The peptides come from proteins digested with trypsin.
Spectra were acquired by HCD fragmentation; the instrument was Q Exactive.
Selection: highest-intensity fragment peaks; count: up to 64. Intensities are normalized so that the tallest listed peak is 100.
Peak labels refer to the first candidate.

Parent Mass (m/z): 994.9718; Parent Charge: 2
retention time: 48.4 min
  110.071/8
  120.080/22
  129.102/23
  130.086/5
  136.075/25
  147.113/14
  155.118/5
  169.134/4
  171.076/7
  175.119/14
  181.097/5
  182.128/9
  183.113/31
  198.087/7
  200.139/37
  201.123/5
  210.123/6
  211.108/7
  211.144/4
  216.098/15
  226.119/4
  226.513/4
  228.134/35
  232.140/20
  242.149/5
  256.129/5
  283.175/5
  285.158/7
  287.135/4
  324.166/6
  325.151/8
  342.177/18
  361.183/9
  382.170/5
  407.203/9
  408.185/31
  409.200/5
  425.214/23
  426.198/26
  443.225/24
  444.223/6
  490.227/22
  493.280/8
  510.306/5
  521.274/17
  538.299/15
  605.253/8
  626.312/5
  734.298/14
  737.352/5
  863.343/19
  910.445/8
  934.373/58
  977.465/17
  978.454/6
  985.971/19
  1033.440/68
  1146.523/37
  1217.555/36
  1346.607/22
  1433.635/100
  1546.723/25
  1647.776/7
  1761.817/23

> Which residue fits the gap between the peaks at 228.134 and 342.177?
gap=114.043; residue=asparagine (N); residue mass=114.043

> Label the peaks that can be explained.
y1 at 175.119 | y2 at 232.140 | y3 at 361.183 | y4 at 490.227 | y5 at 605.253 | y6 at 734.298 | y7 at 863.343 | y8 at 934.373 | y9 at 1033.440 | y10 at 1146.523 | y11 at 1217.555 | y12 at 1346.607 | y13 at 1433.635 | y14 at 1546.723 | y15 at 1647.776 | y16 at 1761.817 | b2 at 228.134 | b3 at 342.177 | b4 at 443.225 | b2-H2O at 210.123 | b2-NH3 at 211.108 | b3-H2O at 324.166 | b3-NH3 at 325.151 | b4-H2O at 425.214 | b4-NH3 at 426.198 | b5-H2O at 538.299 | b6-NH3 at 626.312 | a2 at 200.139 | parent-H2O 2+ at 985.971 | int(IS-H2O) at 183.113 | int(NT-H2O) at 198.087 | int(IS) at 201.123 | int(NT) at 216.098

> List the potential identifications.
- QVNTISEAIVAEEDEEGR - 0.99

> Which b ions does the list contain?
b2, b3 and b4.

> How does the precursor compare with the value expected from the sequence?
Since the calculated m/z is 994.9740, the error works out to -2.2 ppm.

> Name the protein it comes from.
Zinc finger protein 830 (ZNF830, Q96NB3), residues 283 to 300.

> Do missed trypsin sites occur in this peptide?
No.